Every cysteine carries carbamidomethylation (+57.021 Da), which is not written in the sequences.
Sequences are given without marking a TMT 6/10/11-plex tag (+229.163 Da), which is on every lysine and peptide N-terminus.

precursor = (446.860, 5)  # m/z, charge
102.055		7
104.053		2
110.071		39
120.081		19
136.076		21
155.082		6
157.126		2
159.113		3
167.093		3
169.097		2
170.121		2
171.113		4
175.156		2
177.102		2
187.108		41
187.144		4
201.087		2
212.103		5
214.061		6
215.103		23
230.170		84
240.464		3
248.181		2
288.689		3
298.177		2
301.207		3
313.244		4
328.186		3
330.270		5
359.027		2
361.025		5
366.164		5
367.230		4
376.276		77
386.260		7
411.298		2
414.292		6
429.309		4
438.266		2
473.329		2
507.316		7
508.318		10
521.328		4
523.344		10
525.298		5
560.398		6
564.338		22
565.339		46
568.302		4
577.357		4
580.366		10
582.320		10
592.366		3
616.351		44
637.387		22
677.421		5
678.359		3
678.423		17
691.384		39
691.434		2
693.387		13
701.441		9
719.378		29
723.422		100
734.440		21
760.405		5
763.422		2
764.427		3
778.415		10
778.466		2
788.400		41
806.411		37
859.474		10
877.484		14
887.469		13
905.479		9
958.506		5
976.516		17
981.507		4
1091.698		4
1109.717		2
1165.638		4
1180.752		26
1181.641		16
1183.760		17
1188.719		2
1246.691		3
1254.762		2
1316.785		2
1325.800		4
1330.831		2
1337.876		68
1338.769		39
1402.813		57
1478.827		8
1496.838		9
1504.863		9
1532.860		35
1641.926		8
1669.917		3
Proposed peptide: HASGHSVAYKPGGFK (high, 99%)
PTMs: only the fixed ones
Formula: C94[13C]12H163N24[15N]3O25
Theoretical neutral mass: 2229.2627 Da
Explained intensity: 43%
Backbone bonds with an ion: 14 of 14
Ions assigned: whole tag at 230.170; y1 at 376.276; b6-H2O at 788.400; Imm-H at 110.071; a5 at 691.384; b6 at 806.411; b5 at 719.378; y4 at 637.387; y5 at 734.440; Imm-Y at 136.076; Imm-F at 120.081; b8 at 976.516; a7 at 877.484; b7-H2O at 887.469; y2 at 523.344; a6 at 778.415; b4 at 582.320; y3 at 580.366; b10 at 1496.838; b7 at 905.479; b10-H2O at 1478.827; PGG internal at 212.103; b3 at 525.298; b8-H2O at 958.506; b1 at 367.230; y8 at 1325.800; y6 at 1091.698; AYK internal at 592.366; b5^3+ at 240.464; b2 at 438.266; VAYK internal at 691.434; y7 at 1254.762

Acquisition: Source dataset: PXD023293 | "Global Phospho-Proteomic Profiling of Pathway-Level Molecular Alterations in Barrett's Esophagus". Sample source (organism): Homo sapiens. Digestion protease: trypsin. Which instrument? Q Exactive HF-X. Peaks come from MaxQuant's processed lists, in which most multiply charged fragments are given as 1+.